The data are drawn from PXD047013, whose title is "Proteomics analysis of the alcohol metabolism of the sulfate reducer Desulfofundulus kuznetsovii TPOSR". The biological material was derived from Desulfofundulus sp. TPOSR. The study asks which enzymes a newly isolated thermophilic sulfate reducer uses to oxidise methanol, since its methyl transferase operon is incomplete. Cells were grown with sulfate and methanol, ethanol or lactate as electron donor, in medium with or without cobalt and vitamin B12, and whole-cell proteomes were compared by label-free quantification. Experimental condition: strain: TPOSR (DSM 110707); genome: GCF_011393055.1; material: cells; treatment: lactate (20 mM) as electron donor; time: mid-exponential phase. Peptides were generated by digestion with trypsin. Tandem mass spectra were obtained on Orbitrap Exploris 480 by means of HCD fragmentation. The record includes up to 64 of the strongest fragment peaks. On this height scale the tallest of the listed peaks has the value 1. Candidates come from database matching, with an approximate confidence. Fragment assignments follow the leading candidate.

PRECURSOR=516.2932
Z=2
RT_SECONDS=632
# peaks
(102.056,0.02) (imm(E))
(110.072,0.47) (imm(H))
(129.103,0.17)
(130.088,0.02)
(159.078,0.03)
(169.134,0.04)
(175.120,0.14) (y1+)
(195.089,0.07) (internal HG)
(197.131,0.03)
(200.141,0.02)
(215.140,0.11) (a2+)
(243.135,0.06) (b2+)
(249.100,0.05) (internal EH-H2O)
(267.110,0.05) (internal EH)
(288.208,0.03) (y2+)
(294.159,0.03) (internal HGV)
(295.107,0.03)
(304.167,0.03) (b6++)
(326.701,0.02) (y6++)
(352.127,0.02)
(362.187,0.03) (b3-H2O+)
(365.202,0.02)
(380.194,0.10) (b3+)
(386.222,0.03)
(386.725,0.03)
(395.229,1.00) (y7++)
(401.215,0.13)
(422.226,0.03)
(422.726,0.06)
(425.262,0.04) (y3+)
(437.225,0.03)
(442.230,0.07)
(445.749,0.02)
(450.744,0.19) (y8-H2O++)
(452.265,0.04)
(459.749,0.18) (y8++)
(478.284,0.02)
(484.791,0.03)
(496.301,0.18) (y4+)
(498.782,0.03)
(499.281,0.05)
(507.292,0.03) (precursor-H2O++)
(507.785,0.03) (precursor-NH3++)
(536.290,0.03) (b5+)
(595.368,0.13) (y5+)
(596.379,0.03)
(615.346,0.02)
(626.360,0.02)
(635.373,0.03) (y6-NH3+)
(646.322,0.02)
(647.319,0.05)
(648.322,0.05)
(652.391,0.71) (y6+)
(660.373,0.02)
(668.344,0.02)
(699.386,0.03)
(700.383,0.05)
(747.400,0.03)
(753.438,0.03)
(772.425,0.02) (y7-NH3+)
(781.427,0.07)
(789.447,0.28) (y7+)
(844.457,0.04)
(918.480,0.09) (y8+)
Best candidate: IEHGVAHIR - very strong, 99%
Modifications: none
Elemental formula: C45H74N16O12
Matched intensity: 74%
Neutral mass: 1030.572 Da
Cleavage: one end was not made by the enzyme
Stretches of unproven order: none